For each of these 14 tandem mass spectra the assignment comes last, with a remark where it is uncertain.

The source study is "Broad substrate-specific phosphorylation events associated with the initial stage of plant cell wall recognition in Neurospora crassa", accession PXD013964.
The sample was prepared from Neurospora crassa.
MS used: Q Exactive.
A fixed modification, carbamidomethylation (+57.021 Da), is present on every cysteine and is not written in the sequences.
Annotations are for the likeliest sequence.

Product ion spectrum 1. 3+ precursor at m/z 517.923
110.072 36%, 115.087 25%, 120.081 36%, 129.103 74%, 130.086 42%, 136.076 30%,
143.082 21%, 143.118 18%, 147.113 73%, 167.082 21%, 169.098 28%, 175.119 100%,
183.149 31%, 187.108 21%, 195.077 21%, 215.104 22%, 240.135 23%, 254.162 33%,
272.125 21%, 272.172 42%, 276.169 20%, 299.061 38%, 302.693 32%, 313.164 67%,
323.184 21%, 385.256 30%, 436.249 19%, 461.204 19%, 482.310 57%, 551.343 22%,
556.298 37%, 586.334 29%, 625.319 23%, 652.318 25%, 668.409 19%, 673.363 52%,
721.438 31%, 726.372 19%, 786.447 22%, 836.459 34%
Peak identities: none made
Sequence: no confident match

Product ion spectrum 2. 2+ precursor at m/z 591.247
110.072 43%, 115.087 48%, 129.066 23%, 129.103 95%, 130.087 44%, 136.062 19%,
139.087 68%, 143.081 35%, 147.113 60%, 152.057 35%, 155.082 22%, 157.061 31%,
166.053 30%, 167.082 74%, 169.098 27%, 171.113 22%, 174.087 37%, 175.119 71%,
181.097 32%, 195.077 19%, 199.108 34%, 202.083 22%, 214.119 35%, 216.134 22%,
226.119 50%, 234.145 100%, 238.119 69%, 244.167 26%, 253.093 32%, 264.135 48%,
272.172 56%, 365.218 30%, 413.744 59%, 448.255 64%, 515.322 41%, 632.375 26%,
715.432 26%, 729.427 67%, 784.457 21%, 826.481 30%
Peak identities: 147.113 -> y1; 234.145 -> y2; 202.083 -> b2; 129.103 -> y1-18; 130.087 -> y1-17; 216.134 -> y2-18; 515.322 -> y5-98; 715.432 -> y7-98; 174.087 -> a2
Sequence: NSS[+79.9663]SLS[+79.9663]LVSK
Estimated probability: 0.60
Competing matches: NS[+79.9663]SSLS[+79.9663]LVSK (confidence 0.25); NSSS[+79.9663]LS[+79.9663]LVSK (confidence 0.05); NSS[+79.9663]S[+79.9663]LSLVSK (confidence 0.05)
The site of the modification is ambiguous.

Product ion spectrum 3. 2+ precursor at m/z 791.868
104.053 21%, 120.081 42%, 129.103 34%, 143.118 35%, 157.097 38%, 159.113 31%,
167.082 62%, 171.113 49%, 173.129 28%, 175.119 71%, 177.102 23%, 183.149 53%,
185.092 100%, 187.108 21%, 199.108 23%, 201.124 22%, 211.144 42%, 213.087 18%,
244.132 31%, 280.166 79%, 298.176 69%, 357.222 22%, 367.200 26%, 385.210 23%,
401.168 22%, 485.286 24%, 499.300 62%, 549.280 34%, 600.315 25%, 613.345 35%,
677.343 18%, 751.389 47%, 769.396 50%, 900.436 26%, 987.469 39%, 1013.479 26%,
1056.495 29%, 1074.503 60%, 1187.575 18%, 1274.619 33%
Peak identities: 175.119 -> y1; 499.300 -> y4; 613.345 -> y5; 211.144 -> b2; 298.176 -> b3; 769.396 -> y7-98; 900.436 -> y8-98; 987.469 -> y9-98; 1074.503 -> y10-98; 1274.619 -> y12-98; 280.166 -> b3-18; 183.149 -> a2; 157.097 -> int. PS-28; 167.082 -> int. PS-18; 173.129 -> int. SL-28; 185.092 -> int. PS; 201.124 -> int. SL; 385.210 -> int. PSLS; 104.053 -> M immonium
Sequence: IPSLSSMS[+79.9663]SNPNLR
Estimated probability: 0.50
Competing matches: IPSLSSMSS[+79.9663]NPNLR (confidence 0.45)
The site of the modification is ambiguous.

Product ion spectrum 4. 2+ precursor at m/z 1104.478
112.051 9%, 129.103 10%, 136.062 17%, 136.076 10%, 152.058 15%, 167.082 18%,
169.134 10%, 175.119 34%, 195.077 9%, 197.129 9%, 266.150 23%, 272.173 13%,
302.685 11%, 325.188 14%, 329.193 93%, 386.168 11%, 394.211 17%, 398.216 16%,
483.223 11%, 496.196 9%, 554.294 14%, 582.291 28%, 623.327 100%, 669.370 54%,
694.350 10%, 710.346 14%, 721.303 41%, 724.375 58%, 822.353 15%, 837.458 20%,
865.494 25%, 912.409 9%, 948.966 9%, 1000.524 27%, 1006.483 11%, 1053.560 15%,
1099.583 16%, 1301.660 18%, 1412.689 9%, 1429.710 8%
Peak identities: none made
Sequence: none found

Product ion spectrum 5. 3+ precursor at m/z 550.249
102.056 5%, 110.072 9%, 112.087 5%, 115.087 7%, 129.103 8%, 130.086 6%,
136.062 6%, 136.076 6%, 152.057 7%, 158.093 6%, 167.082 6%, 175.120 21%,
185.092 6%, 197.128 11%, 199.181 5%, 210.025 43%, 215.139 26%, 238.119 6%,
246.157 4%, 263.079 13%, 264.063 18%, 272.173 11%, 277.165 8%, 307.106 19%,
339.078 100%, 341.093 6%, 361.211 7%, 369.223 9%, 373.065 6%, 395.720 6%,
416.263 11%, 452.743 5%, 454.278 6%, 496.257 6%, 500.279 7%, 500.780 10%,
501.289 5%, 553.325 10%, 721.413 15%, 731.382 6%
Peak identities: 175.120 -> y1; 246.157 -> y2; 416.263 -> y4; 553.325 -> y5; 277.165 -> y5^2; 721.413 -> y7; 361.211 -> y7^2; 158.093 -> y1-17; 395.720 -> y8-98^2; 452.743 -> y9-98^2; 496.257 -> y10-98^2; 102.056 -> a1; 215.139 -> a2; 110.072 -> H immonium; 112.087 -> R-17 immonium
Sequence: ELTTDSNS[+79.9663]PAHAVAR
Estimated probability: 0.98
Competing matches: none found

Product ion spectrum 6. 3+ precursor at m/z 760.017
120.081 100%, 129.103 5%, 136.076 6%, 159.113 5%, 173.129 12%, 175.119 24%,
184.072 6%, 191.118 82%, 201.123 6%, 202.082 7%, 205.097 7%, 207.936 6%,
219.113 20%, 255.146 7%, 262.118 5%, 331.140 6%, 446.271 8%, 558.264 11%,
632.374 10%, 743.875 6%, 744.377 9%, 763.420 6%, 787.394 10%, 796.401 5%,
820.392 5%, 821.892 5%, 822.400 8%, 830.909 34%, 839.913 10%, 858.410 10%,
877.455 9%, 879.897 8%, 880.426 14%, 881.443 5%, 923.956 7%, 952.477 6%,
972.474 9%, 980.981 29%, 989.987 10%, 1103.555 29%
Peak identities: none made
Sequence: unknown

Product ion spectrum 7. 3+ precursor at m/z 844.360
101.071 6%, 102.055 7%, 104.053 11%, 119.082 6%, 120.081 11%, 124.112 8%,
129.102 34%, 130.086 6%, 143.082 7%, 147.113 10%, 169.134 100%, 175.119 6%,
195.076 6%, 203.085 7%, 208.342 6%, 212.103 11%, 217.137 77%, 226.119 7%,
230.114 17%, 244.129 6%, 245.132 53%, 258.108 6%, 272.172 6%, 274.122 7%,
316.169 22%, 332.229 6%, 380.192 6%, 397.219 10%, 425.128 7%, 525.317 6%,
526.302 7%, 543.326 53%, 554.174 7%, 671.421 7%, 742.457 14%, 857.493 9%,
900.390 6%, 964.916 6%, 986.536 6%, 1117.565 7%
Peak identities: none made
Sequence: no reliable match

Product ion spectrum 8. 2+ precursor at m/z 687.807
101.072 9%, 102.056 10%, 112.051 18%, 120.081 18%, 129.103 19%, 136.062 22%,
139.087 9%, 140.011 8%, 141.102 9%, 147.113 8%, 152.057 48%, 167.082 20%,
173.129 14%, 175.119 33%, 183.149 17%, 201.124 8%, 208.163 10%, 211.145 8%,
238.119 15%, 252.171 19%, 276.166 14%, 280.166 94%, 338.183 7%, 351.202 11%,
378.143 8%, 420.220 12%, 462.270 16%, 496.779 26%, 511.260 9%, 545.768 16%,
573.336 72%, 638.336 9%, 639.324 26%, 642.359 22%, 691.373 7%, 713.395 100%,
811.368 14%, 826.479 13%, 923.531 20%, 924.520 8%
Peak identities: 175.119 -> y1; 276.166 -> y2; 573.336 -> y5; 811.368 -> y7; 511.260 -> y9^2; 642.359 -> y6-98; 713.395 -> y7-98; 826.479 -> y8-98; 923.531 -> y9-98; 462.270 -> y9-98^2; 545.768 -> y10-98^2; 378.143 -> int. S[+79.9663]PL; 924.520 -> y9-98+i
Sequence: VSS[+79.9663]PLAS[+79.9663]PSLTR
Estimated probability: 0.90
Competing matches: VS[+79.9663]SPLAS[+79.9663]PSLTR (confidence 0.05)
The site of the modification is ambiguous.

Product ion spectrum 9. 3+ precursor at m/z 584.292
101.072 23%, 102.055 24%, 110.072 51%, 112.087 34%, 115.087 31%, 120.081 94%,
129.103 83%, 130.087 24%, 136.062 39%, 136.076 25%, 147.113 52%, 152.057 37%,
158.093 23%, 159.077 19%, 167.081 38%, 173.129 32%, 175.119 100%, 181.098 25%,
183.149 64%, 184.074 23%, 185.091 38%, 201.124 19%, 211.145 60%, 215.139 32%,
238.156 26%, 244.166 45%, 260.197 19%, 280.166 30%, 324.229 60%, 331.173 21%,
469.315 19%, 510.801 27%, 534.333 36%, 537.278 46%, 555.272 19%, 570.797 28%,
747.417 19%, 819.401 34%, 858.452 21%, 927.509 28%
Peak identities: none made
Sequence: no reliable match

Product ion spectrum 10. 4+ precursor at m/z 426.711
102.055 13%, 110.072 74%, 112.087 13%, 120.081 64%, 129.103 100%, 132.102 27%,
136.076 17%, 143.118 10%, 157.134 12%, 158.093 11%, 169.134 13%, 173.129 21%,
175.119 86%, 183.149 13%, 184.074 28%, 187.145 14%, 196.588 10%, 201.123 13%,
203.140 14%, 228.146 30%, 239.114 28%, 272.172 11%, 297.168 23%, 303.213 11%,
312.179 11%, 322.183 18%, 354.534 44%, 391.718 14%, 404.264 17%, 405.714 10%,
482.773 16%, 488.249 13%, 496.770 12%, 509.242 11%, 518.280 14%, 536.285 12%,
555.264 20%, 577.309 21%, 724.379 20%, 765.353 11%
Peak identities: 175.119 -> y1; 312.179 -> y2; 555.264 -> y4; 228.146 -> b2; 765.353 -> b13^2; 158.093 -> y1-17; 297.168 -> b3-98; 724.379 -> b7-98; 102.055 -> E immonium; 110.072 -> H immonium; 112.087 -> R-17 immonium
Sequence: RAS[+79.9663]PDKSITLENHR
Estimated probability: 0.95
Competing matches: none found

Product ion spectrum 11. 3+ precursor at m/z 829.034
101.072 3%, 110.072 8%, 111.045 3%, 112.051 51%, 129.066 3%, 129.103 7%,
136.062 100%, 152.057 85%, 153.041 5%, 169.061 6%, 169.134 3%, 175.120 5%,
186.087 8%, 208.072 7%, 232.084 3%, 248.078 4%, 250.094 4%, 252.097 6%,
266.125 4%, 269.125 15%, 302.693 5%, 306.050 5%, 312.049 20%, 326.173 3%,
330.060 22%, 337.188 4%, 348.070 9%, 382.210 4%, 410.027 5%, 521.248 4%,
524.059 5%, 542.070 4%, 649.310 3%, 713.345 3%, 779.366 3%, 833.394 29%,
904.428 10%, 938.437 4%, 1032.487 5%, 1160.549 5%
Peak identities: 175.120 -> y1; 521.248 -> y4; 649.310 -> y5; 833.394 -> y7; 904.428 -> y8; 1032.487 -> y9; 1160.549 -> y10; 713.345 -> y12^2; 938.437 -> y16^2; 186.087 -> b2; 169.061 -> b2-17; 269.125 -> b3-98; 382.210 -> b4-98; 101.072 -> Q immonium; 110.072 -> H immonium
Sequence: GQT[+79.9663]LEGQHQHQQQAPSQMQSR isolated at M+1
Estimated probability: 0.99
Competing matches: none found

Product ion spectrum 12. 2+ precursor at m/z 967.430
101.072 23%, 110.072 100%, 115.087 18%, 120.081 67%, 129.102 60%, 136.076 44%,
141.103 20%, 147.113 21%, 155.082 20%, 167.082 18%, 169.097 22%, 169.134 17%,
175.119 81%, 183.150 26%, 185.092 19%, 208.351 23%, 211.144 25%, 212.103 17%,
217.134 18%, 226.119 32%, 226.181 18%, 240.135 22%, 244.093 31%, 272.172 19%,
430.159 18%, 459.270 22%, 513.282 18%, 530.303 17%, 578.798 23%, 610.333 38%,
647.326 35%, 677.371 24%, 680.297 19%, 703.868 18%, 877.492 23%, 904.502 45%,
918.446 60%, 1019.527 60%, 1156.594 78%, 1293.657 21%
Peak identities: 175.119 -> y1; 459.270 -> y4; 530.303 -> y5; 677.371 -> y6; 904.502 -> y8; 1019.527 -> y9; 1156.594 -> y10; 578.798 -> y10^2; 1293.657 -> y11; 647.326 -> y11^2; 703.868 -> y12^2; 513.282 -> y5-17; 430.159 -> b5-98; 680.297 -> b7-98; 918.446 -> precursor-98^2; 110.072 -> H immonium; 120.081 -> F immonium
Sequence: TS[+79.9663]GSDIHHDNLFAGINR
Estimated probability: 0.35
Competing matches: TSGS[+79.9663]DIHHDNLFAGINR (confidence 0.35); T[+79.9663]SGSDIHHDNLFAGINR (confidence 0.25)
The site of the modification is ambiguous.

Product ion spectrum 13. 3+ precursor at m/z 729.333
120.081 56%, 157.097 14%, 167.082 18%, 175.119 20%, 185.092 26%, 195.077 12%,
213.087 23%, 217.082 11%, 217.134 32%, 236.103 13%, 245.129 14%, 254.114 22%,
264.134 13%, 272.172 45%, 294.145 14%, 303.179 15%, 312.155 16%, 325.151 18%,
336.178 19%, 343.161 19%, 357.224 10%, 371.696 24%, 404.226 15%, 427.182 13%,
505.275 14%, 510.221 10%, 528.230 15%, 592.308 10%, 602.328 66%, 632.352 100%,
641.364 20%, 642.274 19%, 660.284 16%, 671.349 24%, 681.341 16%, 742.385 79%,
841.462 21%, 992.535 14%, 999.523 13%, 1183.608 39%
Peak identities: none made
Sequence: no peptide assigned

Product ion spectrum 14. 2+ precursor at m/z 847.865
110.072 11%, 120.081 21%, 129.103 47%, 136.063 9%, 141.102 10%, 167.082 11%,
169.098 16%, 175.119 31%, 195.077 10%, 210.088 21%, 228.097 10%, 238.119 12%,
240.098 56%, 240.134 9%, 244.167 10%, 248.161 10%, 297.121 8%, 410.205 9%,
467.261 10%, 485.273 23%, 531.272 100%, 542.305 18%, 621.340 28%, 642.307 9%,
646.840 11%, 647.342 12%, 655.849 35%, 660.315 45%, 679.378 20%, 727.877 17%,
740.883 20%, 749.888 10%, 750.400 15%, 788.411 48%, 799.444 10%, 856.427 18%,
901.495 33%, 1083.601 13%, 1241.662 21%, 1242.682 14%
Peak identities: 175.119 -> y1; 531.272 -> y5; 660.315 -> y6; 788.411 -> y7; 901.495 -> y8; 642.307 -> y6-18; 1083.601 -> y10-98; 542.305 -> y10-98^2; 1241.662 -> y12-98; 621.340 -> y12-98^2; 141.102 -> int. PA-28; 169.098 -> int. PA; 1242.682 -> y12-98+i
Sequence: S[+79.9663]TSSAS[+79.9663]LLKEPAGMR
Estimated probability: 0.55
Competing matches: STS[+79.9663]SAS[+79.9663]LLKEPAGMR (confidence 0.25); ST[+79.9663]SSAS[+79.9663]LLKEPAGMR (confidence 0.15)
The site of the modification is ambiguous.